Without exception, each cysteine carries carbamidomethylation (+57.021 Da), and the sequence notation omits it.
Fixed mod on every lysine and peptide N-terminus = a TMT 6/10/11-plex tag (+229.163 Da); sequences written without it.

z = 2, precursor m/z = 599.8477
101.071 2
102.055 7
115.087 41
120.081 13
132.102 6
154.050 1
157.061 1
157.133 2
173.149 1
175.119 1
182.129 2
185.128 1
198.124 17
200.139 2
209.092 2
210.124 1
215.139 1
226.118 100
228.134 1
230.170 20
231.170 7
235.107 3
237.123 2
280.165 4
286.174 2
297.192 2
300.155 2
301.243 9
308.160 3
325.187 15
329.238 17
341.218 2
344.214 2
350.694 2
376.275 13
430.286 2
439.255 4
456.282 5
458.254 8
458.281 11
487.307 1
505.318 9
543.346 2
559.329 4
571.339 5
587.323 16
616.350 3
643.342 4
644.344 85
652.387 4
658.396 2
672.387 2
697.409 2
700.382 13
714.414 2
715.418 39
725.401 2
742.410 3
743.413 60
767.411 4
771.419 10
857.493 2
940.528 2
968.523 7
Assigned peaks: 101.07 [immonium Q]; 102.06 [immonium E]; 132.10 [y1]; 230.17 [cleaved tag]; 231.17 [y2]; 301.24 [a1]; 325.19 [int. VPQ]; 329.24 [b1]; 341.22 [y3-18]; 430.29 [a2]; 439.26 [y4-17]; 456.28 [y4]; 458.28 [b2]; 559.33 [a3]; 587.32 [b3]; 616.35 [a4]; 644.34 [b4]; 715.42 [a5]; 725.40 [b5-18]; 743.41 [b5]; 940.53 [a7]; 968.52 [b7]
Candidates:
1. VEEGVPQVL | very strong
PTMs: only the fixed ones
Formula: C51[13C]4H92N11[15N]O17
Mass error: +0.0 ppm
Share of listed intensity explained: 52%
Bond coverage: 7 of 8
Protein match: Collagen alpha-3(VI) chain (COL6A3, P12111)
Organism: Homo sapiens
Observed mass: 1197.681 Da
Cleavage: one end was not made by the enzyme

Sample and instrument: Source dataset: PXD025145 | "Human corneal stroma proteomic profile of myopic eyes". Source species: Homo sapiens. Sample conditions: run type: fraction series; material: corneal stroma tissue (surgical lenticule); clinical group: myopia; tmt channels: low myopia (3 pools) and high myopia (3 pools); fraction: fraction 2. The sample was digested using trypsin. Instrument = Q Exactive; fragmentation = HCD.